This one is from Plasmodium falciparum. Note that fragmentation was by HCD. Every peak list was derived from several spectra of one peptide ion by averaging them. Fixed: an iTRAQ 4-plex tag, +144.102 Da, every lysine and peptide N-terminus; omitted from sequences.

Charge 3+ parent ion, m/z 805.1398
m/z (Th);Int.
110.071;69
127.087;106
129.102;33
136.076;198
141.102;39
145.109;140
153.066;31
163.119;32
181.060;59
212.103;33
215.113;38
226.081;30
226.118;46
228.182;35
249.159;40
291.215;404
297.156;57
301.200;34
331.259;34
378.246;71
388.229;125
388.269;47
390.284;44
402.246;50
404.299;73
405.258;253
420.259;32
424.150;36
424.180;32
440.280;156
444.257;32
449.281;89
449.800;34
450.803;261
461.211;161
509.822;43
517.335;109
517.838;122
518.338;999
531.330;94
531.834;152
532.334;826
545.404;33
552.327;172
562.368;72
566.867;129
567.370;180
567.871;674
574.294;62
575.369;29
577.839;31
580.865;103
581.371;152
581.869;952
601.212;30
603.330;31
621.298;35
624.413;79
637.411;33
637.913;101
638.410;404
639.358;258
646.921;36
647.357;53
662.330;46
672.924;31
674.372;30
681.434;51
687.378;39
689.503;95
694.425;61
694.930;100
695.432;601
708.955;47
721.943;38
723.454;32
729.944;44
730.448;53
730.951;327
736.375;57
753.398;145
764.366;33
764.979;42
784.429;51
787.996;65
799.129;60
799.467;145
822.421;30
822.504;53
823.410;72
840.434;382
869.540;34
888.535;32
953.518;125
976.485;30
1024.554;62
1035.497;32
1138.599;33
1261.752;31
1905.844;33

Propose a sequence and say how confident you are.
KKPNYVLNALSNSFNK (99%)

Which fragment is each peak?
581.87 b_6++
532.33 b_5++
695.43 b_8++
291.22 y_1
638.41 b_7++
840.43 y_6
730.95 b_9++
450.80 b_4++
639.36 y_4
405.26 y_2
136.08 Imm-Y
552.33 y_3
799.47 p-NH3+++
753.40 y_5
145.11 intact tag
388.23 y_2-NH3
953.52 y_7
689.50 b_2
823.41 y_6-NH3
1024.55 y_8
799.13 p-H2O+++
736.38 y_5-NH3
647.36 int(KPNY)
721.94 b_9-H2O++
212.10 int(PN)
1138.60 y_9
822.42 y_6-H2O

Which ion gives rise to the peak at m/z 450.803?
The m/z 450.803 peak is b_4++, meaning the first 4 residues (KKPN), charge 2+.

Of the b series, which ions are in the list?
b2, b4, b5, b6, b7, b8 and b9.